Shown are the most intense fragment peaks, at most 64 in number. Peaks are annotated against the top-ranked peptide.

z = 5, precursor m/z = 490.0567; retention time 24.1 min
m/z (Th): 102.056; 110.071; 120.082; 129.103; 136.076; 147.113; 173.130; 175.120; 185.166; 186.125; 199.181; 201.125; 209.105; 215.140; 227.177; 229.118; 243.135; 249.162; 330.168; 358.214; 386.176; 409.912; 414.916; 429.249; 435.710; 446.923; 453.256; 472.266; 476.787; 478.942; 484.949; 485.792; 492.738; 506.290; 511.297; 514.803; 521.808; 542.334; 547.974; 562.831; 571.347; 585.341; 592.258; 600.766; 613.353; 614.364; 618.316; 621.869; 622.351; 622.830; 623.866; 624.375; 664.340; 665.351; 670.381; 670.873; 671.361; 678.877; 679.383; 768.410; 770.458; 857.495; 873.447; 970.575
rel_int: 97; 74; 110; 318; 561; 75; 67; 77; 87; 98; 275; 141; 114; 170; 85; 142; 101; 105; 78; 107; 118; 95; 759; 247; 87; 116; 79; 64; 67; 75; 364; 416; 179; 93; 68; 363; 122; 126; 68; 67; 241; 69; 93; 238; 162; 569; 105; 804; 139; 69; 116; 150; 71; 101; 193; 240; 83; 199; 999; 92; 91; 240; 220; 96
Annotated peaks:
147.113  y1 +K
585.341  y4 +YKF
770.458  y6 +GK
857.495  y7 +S
429.249  y7 2+
970.575  y8 +I
485.792  y8 2+
542.334  y9 2+ +I
623.866  y10 2+ +Y
209.105  b2 +AH
386.176  b7 2+
435.710  b8 2+ +V
600.766  b11 2+ +NTD
129.103  y1-H2O
476.787  y8-H2O 2+
592.258  b11-NH3 2+
110.071  immonium H
120.082  immonium F
136.076  immonium Y
Possible identities:
1) AHKFGDDVNTDYIISGKYKFK [99%]
Bonds covered: 10 of 20
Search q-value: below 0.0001
From protein: 3-isopropylmalate dehydratase small subunit (leuD, A0A1M6IT39)
Protein positions: 7-27
Measured neutral mass: 2445.247 Da
Order not fixed by the main ion series: A1-H2, K3-D7, N9-D11, G16-K17, Y18-F20

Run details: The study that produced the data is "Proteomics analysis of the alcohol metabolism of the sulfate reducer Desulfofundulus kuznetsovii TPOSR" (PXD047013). The sample was obtained from Desulfofundulus sp. TPOSR. Protease used: trypsin. Run on Orbitrap Exploris 480, fragmented with HCD.